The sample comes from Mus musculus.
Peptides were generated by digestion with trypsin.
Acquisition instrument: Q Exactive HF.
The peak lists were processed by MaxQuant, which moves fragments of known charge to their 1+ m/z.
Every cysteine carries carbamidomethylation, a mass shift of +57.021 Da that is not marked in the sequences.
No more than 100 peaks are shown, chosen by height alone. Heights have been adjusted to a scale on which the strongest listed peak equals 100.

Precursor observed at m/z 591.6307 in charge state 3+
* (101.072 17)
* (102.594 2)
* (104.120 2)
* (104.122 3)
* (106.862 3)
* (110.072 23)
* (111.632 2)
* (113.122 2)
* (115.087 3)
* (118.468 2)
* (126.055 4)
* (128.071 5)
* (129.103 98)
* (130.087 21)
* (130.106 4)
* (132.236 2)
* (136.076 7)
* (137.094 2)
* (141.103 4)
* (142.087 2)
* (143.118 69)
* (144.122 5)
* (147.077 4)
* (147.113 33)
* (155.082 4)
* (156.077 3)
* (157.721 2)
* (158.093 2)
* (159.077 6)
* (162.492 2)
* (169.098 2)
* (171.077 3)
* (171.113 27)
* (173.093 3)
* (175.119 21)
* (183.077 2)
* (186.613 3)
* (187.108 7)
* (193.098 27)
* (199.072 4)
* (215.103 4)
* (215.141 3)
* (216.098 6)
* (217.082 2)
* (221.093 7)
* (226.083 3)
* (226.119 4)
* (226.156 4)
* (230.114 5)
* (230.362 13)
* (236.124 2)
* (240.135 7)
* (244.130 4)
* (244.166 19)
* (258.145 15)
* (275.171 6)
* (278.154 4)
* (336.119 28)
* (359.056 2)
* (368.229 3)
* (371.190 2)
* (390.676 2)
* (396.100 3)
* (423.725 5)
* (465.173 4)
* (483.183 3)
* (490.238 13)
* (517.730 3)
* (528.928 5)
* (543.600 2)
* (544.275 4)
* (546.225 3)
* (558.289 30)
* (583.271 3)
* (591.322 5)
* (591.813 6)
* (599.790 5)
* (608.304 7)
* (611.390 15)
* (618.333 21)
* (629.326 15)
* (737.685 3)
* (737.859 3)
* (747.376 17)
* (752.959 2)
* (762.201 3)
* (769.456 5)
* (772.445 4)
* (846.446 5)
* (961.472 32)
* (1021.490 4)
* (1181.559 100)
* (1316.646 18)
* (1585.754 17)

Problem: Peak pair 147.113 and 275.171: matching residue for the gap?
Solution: Taking the difference yields 128.058, in agreement with glutamine (Q), residue mass 128.059.

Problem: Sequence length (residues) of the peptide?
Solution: Its length is 17 residues.

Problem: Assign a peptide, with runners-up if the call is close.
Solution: AVQSATQDQSKAPGEQK
Confidence: 99%
Other candidates: -

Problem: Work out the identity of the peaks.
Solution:
  101.072 Imm-Q
  129.103 y1-H2O
  130.087 y1-NH3
  130.106 y1-H2O isotope
  143.118 a2
  144.122 a2 isotope
  147.113 y1
  171.113 b2
  226.119 internal-APG
  258.145 y2-NH3
  275.171 y2
  544.275 y10(2+)
  558.289 b6
  599.790 b12-NH3(2+)
  608.304 b12(2+)
  629.326 y6
  737.859 y14(2+)
  1316.646 y12
  1585.754 y15-NH3

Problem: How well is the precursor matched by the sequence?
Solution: Error +0.1 ppm vs. calculated m/z 591.6306.

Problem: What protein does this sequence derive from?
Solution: RNA binding motif protein 28 (Rbm28, Q8R2W6), residues 363 to 379.

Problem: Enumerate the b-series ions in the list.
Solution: b2, b6 and b12.

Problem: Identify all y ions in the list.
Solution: y1, y2, y6, y10, y12 and y14.